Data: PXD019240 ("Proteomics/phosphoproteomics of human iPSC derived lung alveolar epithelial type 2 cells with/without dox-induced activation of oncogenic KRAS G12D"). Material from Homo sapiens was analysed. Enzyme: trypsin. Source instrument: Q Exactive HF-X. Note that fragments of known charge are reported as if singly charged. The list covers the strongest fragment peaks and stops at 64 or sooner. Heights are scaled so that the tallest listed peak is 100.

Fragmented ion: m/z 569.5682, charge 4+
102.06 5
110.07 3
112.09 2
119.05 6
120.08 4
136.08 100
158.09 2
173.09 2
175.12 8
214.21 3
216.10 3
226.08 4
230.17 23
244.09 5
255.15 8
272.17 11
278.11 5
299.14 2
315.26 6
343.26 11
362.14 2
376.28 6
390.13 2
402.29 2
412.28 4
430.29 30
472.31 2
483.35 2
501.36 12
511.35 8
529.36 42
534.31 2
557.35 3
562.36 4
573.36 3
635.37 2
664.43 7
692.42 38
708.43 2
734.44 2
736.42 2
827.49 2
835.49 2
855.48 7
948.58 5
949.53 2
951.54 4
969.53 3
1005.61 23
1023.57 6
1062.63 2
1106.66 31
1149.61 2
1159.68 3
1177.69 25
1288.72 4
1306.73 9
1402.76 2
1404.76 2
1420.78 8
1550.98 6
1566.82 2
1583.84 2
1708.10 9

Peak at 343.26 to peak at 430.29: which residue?
That is a gap of 87.03, so it matches serine (S) (residue mass 87.03).

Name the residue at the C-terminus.
R (arginine).

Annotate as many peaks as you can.
175.12 (y1 +R) | 272.17 (y2 +P) | 534.31 (y4 +YV) | 948.58 (y6 +GK[TMT6plex]) | 1005.61 (y7 +G) | 1106.66 (y8 +T) | 1177.69 (y9 +A) | 1306.73 (y10 +E) | 1420.78 (y11 +N) | 1583.84 (y12 +Y) | 343.26 (b1 +[TMT6plex]-I) | 430.29 (b2 +S) | 529.36 (b3 +V) | 692.42 (b4 +Y) | 855.48 (b5 +Y) | 969.53 (b6 +N) | 158.09 (y1-NH3) | 255.15 (y2-NH3) | 1159.68 (y9-H2O) | 1288.72 (y10-H2O) | 1402.76 (y11-H2O) | 1566.82 (y12-NH3) | 412.28 (b2-H2O) | 511.35 (b3-H2O) | 315.26 (a1) | 402.29 (a2) | 501.36 (a3) | 664.43 (a4) | 827.49 (a5) | 173.09 (int(AT)) | 216.10 (int(TGG)) | 226.08 (int(NE-H2O)) | 244.09 (int(NE)) | 278.11 (int(YN)) | 472.31 (int(GGK[TMT6plex])) | 573.36 (int(TGGK[TMT6plex])) | 635.37 (int(GGK[TMT6plex]Y)) | 102.06 (imm E) | 112.09 (imm R-NH3) | 136.08 (imm Y) | 230.17 (tag ion)

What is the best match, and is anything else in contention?
[TMT6plex]-ISVYYNEATGGK[TMT6plex]YVPR
Est. probability: 99%

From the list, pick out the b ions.
b1, b2, b3, b4, b5 and b6.

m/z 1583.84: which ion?
m/z 1583.84 is labelled y12, which refers to the last 12 residues (YNEATGGKYVPR), charge 1+.